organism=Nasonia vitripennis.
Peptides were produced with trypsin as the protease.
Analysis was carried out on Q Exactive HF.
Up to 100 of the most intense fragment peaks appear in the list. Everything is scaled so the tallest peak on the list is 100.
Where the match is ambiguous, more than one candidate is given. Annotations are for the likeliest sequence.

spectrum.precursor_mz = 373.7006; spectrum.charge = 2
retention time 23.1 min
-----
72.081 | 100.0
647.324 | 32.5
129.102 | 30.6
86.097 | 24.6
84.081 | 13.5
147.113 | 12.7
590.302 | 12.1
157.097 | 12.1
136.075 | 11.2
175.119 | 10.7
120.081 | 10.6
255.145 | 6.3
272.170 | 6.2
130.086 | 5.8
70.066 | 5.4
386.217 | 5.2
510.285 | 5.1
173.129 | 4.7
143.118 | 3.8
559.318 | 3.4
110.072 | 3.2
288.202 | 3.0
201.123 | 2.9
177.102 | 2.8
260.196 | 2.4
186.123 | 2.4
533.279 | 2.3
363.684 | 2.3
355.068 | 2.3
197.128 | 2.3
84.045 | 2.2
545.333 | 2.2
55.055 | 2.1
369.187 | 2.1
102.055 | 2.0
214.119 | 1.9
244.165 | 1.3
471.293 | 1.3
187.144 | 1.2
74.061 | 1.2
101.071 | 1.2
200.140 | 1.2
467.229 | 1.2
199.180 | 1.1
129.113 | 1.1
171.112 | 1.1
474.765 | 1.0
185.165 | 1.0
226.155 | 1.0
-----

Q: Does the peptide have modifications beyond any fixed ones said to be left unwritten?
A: No modifications to list.

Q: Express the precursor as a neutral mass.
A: Taking the proton mass 1.00728 off the m/z and then multiplying by 2 gives 745.387 Da.

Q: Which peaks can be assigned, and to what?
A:
175.119  y1+ +R
272.170  y2+ +P
386.217  y3+ +N
533.279  y4+ +F
590.302  y5+ +G
647.324  y6+ +G
157.097  b2+ +VG
214.119  b3+ +G
255.145  y2-NH3+
369.187  y3-NH3+
129.102  a2+
186.123  a3+
70.066  imm P
72.081  imm V
120.081  imm F
129.113  imm R

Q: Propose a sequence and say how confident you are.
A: VGGFNPR
Probability correct: 99%

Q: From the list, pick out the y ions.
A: y1, y2, y3, y4, y5 and y6.

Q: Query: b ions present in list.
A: b2 and b3.

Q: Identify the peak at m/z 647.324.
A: Identity of m/z 647.324: y6+ - the last 6 residues (GGFNPR), charge 1+.

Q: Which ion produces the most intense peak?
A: mz=72.081; ion=imm V; description=the immonium ion of valine